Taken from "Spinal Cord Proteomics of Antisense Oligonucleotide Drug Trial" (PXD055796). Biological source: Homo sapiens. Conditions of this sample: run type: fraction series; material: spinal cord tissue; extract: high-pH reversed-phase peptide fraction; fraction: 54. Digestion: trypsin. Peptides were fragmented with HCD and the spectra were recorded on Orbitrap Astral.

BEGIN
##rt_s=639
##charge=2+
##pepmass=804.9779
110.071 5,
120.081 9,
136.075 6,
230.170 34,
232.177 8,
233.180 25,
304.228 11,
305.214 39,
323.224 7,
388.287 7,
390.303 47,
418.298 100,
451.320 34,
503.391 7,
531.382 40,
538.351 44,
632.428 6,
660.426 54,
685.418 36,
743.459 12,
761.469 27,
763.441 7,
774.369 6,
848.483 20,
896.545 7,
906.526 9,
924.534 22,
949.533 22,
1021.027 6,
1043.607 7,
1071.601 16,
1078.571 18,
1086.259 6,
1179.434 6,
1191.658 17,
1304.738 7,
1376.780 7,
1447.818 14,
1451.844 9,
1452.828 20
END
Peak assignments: Imm-F = 120.081, Imm-Y = 136.075, cleaved tag = 305.214, a1 = 390.303, b1 = 418.298, y1 = 451.320, a2 = 503.391, b2 = 531.382, y2 = 538.351, a3 = 632.428, b3 = 660.426, y3 = 685.418, b4-H2O = 743.459, b4 = 761.469, y4 = 848.483, a5 = 896.545, b5-H2O = 906.526, b5 = 924.534, y5 = 949.533, a6 = 1043.607, b6 = 1071.601, y6 = 1078.571, y7 = 1191.658
Call: [+304.2071]-LIETYFSK[+304.2071] (prob. 99%)
Formula: C64[13C]14H123N11[15N]4O20; Bonds covered: 7 of 7; Protein's organism: Homo sapiens